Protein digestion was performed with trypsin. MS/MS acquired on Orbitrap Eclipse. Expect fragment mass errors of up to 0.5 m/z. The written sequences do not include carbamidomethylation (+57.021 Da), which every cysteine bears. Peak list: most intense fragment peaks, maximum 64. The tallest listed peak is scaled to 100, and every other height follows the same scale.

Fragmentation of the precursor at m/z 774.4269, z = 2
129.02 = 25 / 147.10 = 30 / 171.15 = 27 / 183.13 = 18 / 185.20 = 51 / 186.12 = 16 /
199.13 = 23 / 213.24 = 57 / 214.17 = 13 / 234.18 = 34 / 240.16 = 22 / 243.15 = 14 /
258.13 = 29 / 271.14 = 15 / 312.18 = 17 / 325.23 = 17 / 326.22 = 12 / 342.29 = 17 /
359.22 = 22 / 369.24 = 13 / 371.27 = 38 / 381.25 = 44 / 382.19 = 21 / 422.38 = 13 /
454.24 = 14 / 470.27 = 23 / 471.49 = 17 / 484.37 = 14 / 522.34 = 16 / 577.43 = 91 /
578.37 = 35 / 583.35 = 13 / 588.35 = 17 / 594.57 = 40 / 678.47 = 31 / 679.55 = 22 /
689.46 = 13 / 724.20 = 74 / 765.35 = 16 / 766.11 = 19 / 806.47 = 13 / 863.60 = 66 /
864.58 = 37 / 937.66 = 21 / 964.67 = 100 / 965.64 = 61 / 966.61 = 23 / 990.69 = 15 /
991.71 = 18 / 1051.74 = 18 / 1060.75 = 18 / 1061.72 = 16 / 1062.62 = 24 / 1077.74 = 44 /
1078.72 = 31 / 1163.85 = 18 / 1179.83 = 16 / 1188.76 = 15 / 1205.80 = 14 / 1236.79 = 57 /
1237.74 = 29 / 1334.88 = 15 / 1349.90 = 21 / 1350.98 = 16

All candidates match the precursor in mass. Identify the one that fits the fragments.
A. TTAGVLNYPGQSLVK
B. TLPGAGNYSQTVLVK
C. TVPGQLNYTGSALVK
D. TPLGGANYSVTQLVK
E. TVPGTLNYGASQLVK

D

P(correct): 99%
Fragment annotation: 129.02 = y1-H2O; 147.10 = y1; 171.15 = a2; 199.13 = b2; 312.18 = b3; 342.29 = y3-NH3; 359.22 = y3; 369.24 = b4; 470.27 = y4-NH3; 583.35 = a7; 588.35 = y5; 724.20 = y14(2+); 765.35 = parent-H2O(2+); 937.66 = y8; 1051.74 = y9; 1179.83 = y11; 1236.79 = y12; 1237.74 = y12+i; 1349.90 = y13; 1350.98 = y13+i